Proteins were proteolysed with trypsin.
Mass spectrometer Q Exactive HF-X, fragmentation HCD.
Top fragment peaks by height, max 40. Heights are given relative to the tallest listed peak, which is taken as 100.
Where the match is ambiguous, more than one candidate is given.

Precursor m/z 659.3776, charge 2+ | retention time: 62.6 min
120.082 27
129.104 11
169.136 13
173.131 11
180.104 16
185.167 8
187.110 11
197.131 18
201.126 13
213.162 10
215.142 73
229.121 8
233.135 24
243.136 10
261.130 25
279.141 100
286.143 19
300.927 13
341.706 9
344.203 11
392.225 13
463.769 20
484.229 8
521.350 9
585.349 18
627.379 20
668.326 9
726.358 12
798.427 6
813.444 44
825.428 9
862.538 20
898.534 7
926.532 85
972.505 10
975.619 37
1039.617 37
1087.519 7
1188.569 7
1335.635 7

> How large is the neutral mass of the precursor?
1316.741 Da, calculated as (m/z − 1.00728) × 2.

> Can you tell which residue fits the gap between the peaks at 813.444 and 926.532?
For a gap of 113.088, the match is leucine or isoleucine (L/I), with residue mass 113.084.

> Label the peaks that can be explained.
185.167 = internal VL-CO, 213.162 = internal VL, 215.142 = y_2-CH4SO, 261.130 = y_2-H2O, 279.141 = y_2, 341.706 = b_6 2+, 392.225 = y_3, 463.769 = b_8 2+, 521.350 = b_5-CH4SO, 585.349 = b_5, 627.379 = parent-CH4SO 2+, 813.444 = b_7, 862.538 = b_8-CH4SO, 898.534 = a_8, 926.532 = b_8, 975.619 = b_9-CH4SO, 1039.617 = b_9

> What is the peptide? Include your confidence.
KPM(+15.99)VLPMLIM(+15.99)I (99%)
Another precursor seems to contribute: EIIDGIFTDFVELHGDR, charge 3, m/z 659.34; its peaks: 243.136 = b_2, 484.229 = y_4, 726.358 = y_6, 825.428 = y_7, 972.505 = y_8